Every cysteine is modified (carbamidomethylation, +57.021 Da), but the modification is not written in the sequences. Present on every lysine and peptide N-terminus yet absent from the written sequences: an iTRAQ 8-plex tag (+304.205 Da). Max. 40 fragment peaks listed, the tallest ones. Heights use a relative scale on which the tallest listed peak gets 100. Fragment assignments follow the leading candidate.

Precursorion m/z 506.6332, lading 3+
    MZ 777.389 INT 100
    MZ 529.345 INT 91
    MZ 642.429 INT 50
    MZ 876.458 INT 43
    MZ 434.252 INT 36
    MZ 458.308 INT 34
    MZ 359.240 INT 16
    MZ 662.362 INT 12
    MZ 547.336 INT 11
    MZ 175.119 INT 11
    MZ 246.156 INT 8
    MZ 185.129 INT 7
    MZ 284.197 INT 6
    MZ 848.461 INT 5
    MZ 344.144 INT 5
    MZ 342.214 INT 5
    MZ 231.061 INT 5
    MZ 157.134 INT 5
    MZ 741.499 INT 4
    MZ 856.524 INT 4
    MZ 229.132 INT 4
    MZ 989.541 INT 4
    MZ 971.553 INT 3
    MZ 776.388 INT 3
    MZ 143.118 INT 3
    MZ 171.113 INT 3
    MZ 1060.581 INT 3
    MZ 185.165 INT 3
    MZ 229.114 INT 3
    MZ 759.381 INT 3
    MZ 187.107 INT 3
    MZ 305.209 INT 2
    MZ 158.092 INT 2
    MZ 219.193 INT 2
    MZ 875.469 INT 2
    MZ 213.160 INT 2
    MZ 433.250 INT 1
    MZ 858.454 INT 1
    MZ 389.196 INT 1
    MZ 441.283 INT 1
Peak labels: 175.119 = y1+, 246.156 = y2+, 359.240 = y3+, 458.308 = y4+, 529.345 = y5+, 642.429 = y6+, 741.499 = y7+, 856.524 = y8+, 971.553 = y9+, 434.252 = b1+, 547.336 = b2+, 662.362 = b3+, 777.389 = b4+, 876.458 = b5+, 989.541 = b6+, 1060.581 = b7+, 158.092 = y1-NH3+, 229.132 = y2-NH3+, 342.214 = y3-NH3+, 441.283 = y4-NH3+, 759.381 = b4-H2O+, 858.454 = b5-H2O+, 848.461 = a5+, 143.118 = int(AV-CO), 157.134 = int(IA-CO), 171.113 = int(AV), 185.129 = int(IA), 185.165 = int(VI-CO), 213.160 = int(VI), 231.061 = int(DD), 284.197 = int(VIA), 344.144 = int(IDD)
Suggested sequence: EIDDVIAVLAR
Confidence: 99%
Mods: only the fixed ones
Elemental formula: C60[13C]7H116N17[15N]O21
Theoretical neutral mass: 1516.8768 Da
Precursor mass error: +0.7 ppm
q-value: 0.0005
Species: Phaeodactylum tricornutum

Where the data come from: Origin (species): Phaeodactylum tricornutum. Sample details: material: cells. Proteins were digested with trypsin. Instrument | LTQ Orbitrap Velos.